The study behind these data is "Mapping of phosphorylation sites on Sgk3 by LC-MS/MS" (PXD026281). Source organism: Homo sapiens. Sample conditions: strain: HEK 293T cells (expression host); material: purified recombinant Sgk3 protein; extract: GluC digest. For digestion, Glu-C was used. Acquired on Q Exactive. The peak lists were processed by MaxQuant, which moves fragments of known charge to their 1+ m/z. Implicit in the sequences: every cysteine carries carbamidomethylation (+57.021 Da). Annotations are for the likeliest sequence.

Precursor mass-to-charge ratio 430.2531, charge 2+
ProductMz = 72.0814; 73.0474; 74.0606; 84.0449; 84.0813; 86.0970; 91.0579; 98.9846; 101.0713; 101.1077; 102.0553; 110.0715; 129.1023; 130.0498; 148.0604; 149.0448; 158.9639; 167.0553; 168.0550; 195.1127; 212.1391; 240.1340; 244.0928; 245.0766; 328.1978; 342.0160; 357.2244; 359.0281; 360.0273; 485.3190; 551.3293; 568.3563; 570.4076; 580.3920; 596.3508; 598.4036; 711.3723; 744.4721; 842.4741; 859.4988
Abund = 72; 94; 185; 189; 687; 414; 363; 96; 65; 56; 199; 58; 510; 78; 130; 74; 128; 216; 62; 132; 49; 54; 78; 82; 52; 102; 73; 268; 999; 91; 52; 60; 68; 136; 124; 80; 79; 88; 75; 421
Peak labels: 357.2244 is b(3) | 485.3190 is b(4) | 598.4036 is b(5) | 244.0928 is y(2)-H2O | 245.0766 is y(2)-NH3 | 580.3920 is b(5)-H2O | 74.0606 is a(1) | 570.4076 is a(5) | 859.4988 is precursor | 72.0814 is imm(V) | 84.0449 is imm(Q-NH3) | 84.0813 is imm(K-NH3) | 86.0970 is imm(L/I) | 101.0713 is imm(Q) | 101.1077 is imm(K)
Shortlist:
1) TRVKIQD (confidence 20%)
2) TRVKLQD (confidence 20%)
3) VTRKLGEG (confidence 10%)
Neutral mass: 858.492 Da